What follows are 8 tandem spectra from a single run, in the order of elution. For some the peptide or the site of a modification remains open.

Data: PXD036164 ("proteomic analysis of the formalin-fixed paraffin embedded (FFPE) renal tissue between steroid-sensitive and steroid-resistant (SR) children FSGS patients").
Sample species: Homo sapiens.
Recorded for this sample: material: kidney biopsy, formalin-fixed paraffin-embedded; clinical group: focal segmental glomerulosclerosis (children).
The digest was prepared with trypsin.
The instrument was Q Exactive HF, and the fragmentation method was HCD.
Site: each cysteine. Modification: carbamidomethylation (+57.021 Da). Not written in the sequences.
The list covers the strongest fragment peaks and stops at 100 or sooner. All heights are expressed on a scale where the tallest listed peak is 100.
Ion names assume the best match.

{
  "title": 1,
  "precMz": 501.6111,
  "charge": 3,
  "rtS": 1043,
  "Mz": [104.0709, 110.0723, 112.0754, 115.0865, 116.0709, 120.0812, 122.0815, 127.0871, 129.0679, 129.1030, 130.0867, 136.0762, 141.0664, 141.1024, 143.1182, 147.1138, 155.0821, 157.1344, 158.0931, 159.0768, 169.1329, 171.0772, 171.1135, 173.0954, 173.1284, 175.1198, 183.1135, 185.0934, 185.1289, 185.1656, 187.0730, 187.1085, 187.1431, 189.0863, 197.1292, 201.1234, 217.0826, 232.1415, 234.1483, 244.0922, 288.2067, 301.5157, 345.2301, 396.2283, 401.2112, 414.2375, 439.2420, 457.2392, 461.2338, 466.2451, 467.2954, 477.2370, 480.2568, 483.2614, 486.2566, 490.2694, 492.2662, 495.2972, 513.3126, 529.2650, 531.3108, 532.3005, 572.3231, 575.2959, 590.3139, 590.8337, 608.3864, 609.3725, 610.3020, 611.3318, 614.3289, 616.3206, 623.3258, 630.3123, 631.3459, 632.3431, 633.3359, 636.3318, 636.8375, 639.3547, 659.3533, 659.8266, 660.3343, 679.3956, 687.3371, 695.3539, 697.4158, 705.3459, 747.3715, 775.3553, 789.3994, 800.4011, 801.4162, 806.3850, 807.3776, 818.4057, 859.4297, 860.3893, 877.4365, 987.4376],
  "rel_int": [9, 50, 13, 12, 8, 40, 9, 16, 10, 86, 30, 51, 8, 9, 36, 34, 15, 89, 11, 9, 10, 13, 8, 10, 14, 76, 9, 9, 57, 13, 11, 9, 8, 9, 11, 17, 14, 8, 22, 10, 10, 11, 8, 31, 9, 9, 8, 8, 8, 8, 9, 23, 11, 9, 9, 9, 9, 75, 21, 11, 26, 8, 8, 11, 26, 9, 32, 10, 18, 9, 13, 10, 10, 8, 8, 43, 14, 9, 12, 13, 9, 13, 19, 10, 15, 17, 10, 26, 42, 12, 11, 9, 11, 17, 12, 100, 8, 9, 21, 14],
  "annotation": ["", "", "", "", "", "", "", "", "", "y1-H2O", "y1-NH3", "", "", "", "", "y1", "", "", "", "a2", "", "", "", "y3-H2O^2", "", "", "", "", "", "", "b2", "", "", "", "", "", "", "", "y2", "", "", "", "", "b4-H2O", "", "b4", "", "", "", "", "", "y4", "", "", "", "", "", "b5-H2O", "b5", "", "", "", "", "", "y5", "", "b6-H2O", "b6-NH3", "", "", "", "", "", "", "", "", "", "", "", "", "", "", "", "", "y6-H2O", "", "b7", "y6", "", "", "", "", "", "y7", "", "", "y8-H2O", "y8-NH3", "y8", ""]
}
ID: EGAK(me2)VIATDINESK
Confidence: 85%
Elemental formula: C64H111N17O24 | Bonds covered: 10 of 13 | Precursor neutral mass: 1501.811 Da

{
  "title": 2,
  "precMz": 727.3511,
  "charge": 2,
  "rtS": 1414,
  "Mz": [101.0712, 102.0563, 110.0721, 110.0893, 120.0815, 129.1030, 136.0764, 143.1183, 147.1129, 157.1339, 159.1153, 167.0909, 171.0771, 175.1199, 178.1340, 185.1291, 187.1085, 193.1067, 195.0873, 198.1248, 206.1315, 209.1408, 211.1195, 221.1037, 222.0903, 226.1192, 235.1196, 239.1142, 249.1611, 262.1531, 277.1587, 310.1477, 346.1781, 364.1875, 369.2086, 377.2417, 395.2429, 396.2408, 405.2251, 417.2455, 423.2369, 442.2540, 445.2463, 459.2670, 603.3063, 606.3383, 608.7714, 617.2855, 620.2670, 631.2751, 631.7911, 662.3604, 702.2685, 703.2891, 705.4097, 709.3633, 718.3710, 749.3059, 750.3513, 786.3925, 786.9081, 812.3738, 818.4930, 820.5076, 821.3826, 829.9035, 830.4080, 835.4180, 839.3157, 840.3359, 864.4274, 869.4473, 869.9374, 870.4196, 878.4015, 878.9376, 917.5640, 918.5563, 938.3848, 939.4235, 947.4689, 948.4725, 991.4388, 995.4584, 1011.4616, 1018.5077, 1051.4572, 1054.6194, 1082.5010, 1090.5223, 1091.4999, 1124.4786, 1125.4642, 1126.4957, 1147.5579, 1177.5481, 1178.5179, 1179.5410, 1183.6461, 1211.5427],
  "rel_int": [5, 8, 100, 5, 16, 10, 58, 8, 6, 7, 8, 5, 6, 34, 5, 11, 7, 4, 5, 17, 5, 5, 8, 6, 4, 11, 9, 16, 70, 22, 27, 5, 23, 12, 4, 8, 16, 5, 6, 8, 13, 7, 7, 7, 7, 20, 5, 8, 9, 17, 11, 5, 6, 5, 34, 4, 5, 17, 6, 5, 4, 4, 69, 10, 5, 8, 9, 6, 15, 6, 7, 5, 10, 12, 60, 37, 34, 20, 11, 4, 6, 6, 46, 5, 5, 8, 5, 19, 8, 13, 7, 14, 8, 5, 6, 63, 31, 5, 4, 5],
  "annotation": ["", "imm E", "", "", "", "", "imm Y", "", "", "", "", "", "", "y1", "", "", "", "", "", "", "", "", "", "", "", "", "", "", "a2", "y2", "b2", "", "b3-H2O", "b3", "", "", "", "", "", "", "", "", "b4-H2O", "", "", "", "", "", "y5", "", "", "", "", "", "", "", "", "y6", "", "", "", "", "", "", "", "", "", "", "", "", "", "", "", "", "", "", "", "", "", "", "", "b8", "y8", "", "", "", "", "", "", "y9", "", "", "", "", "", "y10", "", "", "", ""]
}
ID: YISVLEENEDSR
Confidence: 99%
Elemental formula: C61H96N16O25 | Bonds covered: 8 of 11 | Precursor neutral mass: 1452.688 Da | Termini: one end was not made by the enzyme

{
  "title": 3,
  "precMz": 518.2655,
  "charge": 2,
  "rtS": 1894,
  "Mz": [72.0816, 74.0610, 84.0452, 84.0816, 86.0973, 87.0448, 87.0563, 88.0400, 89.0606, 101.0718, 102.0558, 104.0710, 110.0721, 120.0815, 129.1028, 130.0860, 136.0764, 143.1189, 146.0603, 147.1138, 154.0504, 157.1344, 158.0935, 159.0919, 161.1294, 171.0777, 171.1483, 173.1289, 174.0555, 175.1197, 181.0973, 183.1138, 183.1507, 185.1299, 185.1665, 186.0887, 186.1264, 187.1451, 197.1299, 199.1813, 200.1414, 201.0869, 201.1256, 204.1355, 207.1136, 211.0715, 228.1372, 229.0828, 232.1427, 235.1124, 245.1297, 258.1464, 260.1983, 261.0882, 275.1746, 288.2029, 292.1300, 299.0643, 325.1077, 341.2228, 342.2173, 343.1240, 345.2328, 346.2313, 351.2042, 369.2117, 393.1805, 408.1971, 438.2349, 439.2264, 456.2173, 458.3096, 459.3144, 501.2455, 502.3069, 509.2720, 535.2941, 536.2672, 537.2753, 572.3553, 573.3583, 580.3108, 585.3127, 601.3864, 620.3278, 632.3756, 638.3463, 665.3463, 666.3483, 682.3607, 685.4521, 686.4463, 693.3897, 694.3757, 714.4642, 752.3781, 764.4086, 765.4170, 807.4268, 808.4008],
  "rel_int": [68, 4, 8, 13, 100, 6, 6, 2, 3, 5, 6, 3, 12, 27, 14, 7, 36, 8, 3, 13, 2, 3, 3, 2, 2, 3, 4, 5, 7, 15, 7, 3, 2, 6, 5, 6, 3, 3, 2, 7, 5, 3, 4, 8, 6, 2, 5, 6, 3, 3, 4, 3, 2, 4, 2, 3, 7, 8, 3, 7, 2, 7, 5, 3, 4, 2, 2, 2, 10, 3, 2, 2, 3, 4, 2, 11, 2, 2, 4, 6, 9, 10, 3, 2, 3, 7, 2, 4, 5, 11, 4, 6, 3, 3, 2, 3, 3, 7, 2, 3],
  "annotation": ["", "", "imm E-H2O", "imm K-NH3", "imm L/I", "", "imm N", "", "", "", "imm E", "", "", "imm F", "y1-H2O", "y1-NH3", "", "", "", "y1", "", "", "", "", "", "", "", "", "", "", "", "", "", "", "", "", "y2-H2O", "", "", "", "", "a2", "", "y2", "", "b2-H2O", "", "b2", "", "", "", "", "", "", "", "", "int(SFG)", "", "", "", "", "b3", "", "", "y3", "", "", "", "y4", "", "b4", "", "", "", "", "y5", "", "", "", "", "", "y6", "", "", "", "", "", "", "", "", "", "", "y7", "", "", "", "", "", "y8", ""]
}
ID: (fo)-EANLAASFGK
Confidence: 90%
Elemental formula: C45H70N12O16 | Bonds covered: 8 of 9 | Precursor neutral mass: 1034.516 Da

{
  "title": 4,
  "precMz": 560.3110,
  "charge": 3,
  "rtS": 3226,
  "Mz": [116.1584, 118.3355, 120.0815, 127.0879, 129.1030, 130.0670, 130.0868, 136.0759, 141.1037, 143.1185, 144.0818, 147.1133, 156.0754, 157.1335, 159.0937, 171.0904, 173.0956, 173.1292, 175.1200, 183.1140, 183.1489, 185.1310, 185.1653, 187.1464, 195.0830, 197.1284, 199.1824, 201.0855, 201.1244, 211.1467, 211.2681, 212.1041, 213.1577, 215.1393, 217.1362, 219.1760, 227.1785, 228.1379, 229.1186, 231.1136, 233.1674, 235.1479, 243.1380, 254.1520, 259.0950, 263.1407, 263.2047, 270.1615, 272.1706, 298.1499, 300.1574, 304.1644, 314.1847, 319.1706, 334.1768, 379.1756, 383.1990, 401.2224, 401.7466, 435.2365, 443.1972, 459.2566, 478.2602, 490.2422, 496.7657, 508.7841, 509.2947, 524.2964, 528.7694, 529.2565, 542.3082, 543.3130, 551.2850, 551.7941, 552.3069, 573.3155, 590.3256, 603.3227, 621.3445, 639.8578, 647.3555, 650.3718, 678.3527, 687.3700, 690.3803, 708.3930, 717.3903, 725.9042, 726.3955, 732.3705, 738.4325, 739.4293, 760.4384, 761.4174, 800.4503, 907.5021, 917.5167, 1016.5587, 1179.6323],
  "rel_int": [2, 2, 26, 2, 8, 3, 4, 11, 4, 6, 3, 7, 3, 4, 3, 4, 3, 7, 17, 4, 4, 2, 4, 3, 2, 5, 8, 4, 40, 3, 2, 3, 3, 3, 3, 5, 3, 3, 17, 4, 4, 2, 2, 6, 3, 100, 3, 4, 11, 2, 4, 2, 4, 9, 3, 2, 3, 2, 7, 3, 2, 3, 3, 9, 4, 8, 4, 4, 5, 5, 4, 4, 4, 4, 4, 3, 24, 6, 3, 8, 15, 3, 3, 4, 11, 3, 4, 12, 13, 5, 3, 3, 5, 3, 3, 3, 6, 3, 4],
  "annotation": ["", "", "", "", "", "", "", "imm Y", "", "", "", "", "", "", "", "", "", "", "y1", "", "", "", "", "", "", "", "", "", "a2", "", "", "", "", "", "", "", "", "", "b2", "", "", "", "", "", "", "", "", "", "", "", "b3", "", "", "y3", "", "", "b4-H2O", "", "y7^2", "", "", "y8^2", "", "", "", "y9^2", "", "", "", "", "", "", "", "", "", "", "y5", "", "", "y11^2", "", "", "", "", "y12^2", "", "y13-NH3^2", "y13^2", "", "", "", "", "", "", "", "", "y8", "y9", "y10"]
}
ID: DLATVYVDVLK(me2)DSGR
Confidence: 85%
Elemental formula: C74H123N19O25 | Bonds covered: 10 of 14 | Precursor neutral mass: 1677.911 Da

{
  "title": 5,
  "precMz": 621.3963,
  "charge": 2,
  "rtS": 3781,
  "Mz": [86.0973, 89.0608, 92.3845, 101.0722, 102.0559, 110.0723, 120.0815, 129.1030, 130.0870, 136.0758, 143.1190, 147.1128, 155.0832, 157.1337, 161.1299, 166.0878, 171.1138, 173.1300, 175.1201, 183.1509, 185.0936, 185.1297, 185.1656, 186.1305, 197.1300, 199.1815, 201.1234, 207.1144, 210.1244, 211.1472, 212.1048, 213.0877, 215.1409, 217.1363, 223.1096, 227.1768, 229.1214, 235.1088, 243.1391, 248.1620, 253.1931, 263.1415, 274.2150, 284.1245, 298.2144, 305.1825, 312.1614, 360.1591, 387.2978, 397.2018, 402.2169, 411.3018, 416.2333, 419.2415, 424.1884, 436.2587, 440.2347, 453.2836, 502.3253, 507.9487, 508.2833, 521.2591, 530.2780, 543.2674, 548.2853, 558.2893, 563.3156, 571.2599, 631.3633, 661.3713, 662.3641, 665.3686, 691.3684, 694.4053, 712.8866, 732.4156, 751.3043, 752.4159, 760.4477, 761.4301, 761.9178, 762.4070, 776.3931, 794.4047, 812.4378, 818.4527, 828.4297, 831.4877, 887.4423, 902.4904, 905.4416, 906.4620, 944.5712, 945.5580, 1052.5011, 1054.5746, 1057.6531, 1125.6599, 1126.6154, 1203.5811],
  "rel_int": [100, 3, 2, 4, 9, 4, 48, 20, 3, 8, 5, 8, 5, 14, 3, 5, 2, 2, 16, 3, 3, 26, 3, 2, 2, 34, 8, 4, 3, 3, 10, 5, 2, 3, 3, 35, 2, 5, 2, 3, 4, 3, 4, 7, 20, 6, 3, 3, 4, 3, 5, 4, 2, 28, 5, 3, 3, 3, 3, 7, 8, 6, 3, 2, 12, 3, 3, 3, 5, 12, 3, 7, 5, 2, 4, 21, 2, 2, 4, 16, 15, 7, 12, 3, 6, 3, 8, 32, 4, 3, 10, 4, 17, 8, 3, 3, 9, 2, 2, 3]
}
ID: unknown
Precursor neutral mass: 1240.778 Da

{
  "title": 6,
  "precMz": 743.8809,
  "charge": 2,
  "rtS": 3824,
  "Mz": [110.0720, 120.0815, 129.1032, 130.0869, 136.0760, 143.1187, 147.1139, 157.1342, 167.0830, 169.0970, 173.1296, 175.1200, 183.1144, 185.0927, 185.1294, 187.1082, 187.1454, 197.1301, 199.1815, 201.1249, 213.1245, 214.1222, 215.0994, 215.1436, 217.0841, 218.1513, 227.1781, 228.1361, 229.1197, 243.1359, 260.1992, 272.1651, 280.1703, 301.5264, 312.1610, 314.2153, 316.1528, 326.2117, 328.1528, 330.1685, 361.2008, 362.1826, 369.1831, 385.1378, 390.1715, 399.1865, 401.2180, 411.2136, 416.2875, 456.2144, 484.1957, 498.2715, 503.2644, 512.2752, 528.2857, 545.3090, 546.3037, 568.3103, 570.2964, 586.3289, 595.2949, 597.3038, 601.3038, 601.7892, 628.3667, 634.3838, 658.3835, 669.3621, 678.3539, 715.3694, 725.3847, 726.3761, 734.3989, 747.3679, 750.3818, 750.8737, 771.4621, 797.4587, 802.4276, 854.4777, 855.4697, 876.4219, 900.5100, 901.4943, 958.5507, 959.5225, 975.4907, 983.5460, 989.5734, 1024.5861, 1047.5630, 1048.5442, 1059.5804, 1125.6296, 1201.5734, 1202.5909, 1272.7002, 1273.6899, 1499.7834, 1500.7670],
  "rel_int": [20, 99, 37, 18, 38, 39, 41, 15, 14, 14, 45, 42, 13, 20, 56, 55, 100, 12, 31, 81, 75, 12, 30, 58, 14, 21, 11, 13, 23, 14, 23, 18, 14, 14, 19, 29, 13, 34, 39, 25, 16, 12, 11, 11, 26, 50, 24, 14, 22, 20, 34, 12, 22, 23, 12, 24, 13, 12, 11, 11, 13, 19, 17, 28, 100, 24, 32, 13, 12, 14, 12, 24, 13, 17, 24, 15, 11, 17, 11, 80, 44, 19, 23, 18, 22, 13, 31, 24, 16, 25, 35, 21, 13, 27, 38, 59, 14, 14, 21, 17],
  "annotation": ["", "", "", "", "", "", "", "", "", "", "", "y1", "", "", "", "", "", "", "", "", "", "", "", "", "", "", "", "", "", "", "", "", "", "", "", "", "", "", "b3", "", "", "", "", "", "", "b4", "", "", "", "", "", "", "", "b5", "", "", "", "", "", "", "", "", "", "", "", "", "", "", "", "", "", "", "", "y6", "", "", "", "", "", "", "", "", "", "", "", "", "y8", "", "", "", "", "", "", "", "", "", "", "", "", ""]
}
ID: (fo)-GLEAIVEDEVTQR
Confidence: 40%
Precursor neutral mass: 1485.747 Da

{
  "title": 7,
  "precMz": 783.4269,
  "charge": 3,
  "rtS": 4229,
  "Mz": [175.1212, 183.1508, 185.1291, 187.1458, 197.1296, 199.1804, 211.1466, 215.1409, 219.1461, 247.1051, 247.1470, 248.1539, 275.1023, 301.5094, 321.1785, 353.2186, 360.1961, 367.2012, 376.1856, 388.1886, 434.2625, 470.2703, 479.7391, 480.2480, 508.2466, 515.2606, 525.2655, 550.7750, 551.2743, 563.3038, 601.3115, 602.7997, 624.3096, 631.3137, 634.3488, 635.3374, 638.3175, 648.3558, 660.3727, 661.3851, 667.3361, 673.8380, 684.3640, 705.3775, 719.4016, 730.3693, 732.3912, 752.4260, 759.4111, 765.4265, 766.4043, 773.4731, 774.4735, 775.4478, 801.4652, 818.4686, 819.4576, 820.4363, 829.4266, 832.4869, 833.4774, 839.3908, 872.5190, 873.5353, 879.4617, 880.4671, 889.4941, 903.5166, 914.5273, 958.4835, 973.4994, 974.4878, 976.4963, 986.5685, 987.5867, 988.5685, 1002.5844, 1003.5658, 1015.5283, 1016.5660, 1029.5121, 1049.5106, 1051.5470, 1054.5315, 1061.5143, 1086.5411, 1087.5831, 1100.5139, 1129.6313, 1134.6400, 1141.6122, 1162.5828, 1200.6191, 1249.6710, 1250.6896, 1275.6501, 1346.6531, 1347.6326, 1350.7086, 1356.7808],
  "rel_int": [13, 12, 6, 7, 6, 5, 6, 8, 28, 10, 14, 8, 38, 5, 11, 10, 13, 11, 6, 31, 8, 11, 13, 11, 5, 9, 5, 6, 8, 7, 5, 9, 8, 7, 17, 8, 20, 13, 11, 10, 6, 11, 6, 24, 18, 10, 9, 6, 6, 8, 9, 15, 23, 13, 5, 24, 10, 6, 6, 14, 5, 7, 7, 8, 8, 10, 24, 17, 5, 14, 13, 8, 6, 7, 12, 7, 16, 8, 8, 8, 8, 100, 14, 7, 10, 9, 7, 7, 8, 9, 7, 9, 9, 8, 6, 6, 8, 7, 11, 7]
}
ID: unknown
Precursor neutral mass: 2347.259 Da

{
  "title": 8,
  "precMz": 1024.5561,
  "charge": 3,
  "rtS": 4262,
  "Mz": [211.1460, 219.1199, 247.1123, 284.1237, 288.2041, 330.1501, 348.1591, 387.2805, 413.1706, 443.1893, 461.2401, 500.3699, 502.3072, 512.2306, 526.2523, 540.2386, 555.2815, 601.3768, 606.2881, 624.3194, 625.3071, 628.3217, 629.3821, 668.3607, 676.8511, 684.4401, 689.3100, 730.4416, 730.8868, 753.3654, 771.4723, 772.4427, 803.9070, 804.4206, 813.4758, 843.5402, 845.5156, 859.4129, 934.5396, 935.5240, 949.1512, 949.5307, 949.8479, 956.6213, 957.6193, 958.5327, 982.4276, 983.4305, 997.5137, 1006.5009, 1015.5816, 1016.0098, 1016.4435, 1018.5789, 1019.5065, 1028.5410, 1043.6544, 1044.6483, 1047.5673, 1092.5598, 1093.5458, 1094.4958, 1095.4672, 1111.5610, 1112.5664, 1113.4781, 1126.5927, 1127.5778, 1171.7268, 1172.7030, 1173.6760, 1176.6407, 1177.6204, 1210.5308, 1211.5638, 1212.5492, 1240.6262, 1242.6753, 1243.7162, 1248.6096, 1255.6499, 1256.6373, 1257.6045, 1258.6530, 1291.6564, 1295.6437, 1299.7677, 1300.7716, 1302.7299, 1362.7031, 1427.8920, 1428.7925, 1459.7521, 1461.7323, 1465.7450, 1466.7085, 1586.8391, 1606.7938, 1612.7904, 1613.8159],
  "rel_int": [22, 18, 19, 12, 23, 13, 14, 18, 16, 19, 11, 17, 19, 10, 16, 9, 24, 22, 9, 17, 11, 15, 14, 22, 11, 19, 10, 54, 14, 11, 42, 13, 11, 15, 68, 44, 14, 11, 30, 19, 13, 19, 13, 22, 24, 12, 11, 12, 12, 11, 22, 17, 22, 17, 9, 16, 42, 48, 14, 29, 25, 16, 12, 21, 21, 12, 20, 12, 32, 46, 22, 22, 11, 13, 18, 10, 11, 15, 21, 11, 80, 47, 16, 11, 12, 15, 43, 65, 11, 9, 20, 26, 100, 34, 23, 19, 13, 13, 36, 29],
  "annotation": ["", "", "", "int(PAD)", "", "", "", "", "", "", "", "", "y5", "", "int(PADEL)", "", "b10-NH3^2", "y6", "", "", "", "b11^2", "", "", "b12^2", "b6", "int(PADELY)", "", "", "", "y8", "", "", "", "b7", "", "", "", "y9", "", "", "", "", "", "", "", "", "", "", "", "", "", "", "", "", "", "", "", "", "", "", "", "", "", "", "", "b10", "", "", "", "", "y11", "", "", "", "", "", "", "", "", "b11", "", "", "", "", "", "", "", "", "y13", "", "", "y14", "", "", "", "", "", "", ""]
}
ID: K(me)LDVTIEPSEEPLFPADELYGIVGANLK
Confidence: 30%
Runners-up: KLD(me)VTIEPSEEPLFPADELYGIVGANLK (prob. 10%)
The doubt is over which residue is modified.
Precursor neutral mass: 3070.646 Da